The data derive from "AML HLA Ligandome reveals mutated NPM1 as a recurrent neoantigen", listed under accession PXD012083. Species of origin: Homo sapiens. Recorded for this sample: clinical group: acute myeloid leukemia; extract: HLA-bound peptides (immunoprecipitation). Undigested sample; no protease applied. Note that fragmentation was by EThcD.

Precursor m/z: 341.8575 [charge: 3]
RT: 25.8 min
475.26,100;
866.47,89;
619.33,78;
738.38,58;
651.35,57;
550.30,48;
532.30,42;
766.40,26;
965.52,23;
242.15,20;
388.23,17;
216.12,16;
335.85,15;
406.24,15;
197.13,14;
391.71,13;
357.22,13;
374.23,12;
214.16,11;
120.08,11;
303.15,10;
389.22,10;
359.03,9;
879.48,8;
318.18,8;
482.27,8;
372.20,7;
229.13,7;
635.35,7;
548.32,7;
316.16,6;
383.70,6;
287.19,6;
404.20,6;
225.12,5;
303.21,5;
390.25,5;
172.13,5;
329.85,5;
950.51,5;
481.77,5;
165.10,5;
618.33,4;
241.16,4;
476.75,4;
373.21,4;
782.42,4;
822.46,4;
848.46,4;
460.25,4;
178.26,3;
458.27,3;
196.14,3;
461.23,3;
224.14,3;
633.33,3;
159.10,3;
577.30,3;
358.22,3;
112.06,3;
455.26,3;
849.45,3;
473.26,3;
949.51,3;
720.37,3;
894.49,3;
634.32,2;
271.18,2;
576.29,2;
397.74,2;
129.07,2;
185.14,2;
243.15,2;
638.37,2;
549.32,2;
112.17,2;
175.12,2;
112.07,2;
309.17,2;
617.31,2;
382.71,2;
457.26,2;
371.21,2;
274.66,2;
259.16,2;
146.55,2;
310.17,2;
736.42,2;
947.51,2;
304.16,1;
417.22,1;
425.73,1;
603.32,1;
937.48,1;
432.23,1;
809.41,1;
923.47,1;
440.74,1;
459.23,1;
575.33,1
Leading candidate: QIFSGTSKR [near certain, 99%]
Mods: none | Monoisotopic mass: 1022.5509 Da | Precursor mass error: -0.2 ppm | Explained intensity: 61% | Backbone bonds with an ion: 8 of 8 | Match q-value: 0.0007 | Source protein: N-myc-interactor (NMI, Q13287) | Location: 247-255 | Taxon: Homo sapiens
Peak annotations: 120.08 (imm. F), 159.10 (z1), 175.12 (y1), 214.16 (a2), 224.14 (b2-18), 225.12 (b2-17), 242.15 (b2), 274.66 (y5^2), 287.19 (z2), 303.21 (y2), 309.17 (y6-18^2), 310.17 (z6^2), 318.18 (y6^2), 335.85 (p-18^3), 371.21 (b3-18), 372.20 (b3-17), 374.23 (z3), 382.71 (y7-18^2), 383.70 (z7^2), 389.22 (b3), 391.71 (y7^2), 406.24 (c3), 459.23 (b4-17), 532.30 (z5), 550.30 (c5), 618.33 (y6-17), 619.33 (z6), 634.32 (b6), 635.35 (y6), 651.35 (c6), 738.38 (c7), 766.40 (z7), 782.42 (y7), 849.45 (b8), 866.47 (c8), 879.48 (z8)